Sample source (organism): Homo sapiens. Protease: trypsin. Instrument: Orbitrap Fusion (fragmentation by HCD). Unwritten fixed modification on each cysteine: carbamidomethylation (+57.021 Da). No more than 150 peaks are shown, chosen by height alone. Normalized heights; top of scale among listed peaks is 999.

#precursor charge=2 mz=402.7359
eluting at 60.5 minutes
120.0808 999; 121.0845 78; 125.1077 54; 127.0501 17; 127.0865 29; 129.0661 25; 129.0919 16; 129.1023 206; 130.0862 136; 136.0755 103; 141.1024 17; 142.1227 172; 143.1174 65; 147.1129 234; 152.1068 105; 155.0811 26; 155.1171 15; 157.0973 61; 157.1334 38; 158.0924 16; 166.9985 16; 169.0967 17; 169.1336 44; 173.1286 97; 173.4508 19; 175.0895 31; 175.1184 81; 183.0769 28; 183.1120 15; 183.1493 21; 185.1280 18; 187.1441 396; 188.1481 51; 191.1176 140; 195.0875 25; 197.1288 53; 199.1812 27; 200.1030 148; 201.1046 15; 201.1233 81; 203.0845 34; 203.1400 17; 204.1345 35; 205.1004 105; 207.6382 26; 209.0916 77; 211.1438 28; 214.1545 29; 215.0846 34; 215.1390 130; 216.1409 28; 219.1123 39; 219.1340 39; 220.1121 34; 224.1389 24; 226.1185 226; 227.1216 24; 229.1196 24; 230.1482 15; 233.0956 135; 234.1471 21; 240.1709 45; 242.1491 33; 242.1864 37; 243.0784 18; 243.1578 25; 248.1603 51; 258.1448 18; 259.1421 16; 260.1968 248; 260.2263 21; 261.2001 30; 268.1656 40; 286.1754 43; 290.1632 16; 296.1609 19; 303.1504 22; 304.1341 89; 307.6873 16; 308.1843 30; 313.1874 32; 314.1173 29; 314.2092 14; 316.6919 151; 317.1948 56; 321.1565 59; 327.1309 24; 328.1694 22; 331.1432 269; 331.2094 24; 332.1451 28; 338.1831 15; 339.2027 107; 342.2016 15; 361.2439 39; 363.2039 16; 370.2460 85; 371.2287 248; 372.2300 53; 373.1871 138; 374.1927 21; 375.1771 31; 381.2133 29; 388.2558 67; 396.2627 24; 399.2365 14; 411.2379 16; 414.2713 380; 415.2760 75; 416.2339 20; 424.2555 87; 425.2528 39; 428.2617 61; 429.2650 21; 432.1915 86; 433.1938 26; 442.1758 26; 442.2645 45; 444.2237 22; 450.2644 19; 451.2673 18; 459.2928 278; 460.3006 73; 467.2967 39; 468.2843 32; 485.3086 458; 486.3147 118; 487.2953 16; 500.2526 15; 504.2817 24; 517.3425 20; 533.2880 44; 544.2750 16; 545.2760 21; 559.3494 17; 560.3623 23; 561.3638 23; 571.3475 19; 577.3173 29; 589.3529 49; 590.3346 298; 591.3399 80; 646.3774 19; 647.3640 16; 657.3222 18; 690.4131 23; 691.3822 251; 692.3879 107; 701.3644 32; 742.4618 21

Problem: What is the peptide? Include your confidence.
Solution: LTMAQLK (confident)

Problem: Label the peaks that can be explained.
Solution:
- y1-H2O, 129.1023
- y1-NH3, 130.0862
- y1, 147.1129
- a2, 187.1441
- a2 13C, 188.1481
- b2-H2O, 197.1288
- b2, 215.1390
- b2 13C, 216.1409
- y4(2+), 230.1482
- y2-H2O, 242.1864
- y2, 260.1968
- y2 13C, 261.2001
- internal TMA, 304.1341
- internal AQL, 313.1874
- b3-H2O, 328.1694
- internal MAQ, 331.1432
- internal MAQ 13C, 332.1451
- y3-H2O, 370.2460
- y3-NH3, 371.2287
- y3-NH3 13C, 372.2300
- y3, 388.2558
- internal TMAQ, 432.1915
- internal TMAQ 13C, 433.1938
- y4-NH3, 442.2645
- y4, 459.2928
- y4 13C, 460.3006
- b5, 545.2760
- y5, 590.3346
- y5 13C, 591.3399
- y6, 691.3822
- y6 13C, 692.3879

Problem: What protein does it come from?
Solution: Signal recognition particle subunit SRP72 (SRP72, O76094), residues 377 to 383.